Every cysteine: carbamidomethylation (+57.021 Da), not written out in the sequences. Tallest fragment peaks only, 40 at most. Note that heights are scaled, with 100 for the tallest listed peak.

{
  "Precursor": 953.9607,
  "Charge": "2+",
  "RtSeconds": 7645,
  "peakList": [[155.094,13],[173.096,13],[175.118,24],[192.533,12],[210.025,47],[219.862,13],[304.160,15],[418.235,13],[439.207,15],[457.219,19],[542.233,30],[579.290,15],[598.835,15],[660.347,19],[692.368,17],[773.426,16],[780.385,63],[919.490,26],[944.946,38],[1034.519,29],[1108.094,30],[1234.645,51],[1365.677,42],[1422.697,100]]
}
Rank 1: EAFHGMSIDQVIFQER (99%)
Elemental formula: C84H127N23O26S
Intensity explained: 69%
Precursor neutral mass: 1905.907 Da
Annotated peaks: 1422.70 y12 | 780.39 y13 2+ | 1234.65 y10 | 1365.68 y11 | 944.95 precursor-H2O 2+ | 542.23 b5 | 1034.52 y8 | 919.49 y7 | 175.12 y1 | 692.37 y5 | 773.43 y6-H2O | 579.29 y4 | 304.16 y2

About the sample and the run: Species in the dataset: Leishmania tarentolae and Trypanosoma cruzi cruzi. The peptides result from digestion with trypsin. Instrument: Q Exactive.